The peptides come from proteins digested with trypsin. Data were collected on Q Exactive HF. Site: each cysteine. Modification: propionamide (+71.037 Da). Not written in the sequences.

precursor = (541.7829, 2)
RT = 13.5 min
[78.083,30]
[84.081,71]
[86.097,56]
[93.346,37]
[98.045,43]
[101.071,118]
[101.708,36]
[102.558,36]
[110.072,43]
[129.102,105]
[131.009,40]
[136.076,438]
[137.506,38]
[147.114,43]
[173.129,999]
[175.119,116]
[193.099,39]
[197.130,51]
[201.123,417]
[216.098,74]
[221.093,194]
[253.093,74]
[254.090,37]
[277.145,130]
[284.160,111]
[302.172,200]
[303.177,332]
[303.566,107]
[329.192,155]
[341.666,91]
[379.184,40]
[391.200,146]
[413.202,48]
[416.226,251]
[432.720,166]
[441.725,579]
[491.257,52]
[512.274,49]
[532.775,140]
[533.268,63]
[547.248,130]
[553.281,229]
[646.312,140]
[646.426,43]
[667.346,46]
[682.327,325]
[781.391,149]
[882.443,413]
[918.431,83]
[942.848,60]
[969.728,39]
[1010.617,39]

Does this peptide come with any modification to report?
No.

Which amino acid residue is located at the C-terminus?
R, that is, arginine.

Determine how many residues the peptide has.
The peptide has 10 residues.

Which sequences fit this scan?
TVTVEHSPGR
Confidence: 99%

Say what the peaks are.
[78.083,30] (?)
[84.081,71] (?)
[86.097,56] (?)
[93.346,37] (?)
[98.045,43] (?)
[101.071,118] (?)
[101.708,36] (?)
[102.558,36] (?)
[110.072,43] (Imm-H)
[129.102,105] (?)
[131.009,40] (?)
[136.076,438] (?)
[137.506,38] (?)
[147.114,43] (?)
[173.129,999] (a2)
[175.119,116] (y1)
[193.099,39] (?)
[197.130,51] (?)
[201.123,417] (b2)
[216.098,74] (?)
[221.093,194] (?)
[253.093,74] (?)
[254.090,37] (?)
[277.145,130] (y5++)
[284.160,111] (b3-H2O)
[302.172,200] (b3)
[303.177,332] (?)
[303.566,107] (?)
[329.192,155] (y3)
[341.666,91] (y6++)
[379.184,40] (?)
[391.200,146] (y7++)
[413.202,48] (?)
[416.226,251] (y4)
[432.720,166] (y8-H2O++)
[441.725,579] (y8++)
[491.257,52] (y9++)
[512.274,49] (b5-H2O)
[532.775,140] (precursor-H2O++)
[533.268,63] (precursor-NH3++)
[547.248,130] (?)
[553.281,229] (y5)
[646.312,140] (?)
[646.426,43] (?)
[667.346,46] (b6)
[682.327,325] (y6)
[781.391,149] (y7)
[882.443,413] (y8)
[918.431,83] (?)
[942.848,60] (?)
[969.728,39] (?)
[1010.617,39] (?)

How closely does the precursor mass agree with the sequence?
By calculation the m/z is 541.7831, which means an error of -0.3 ppm.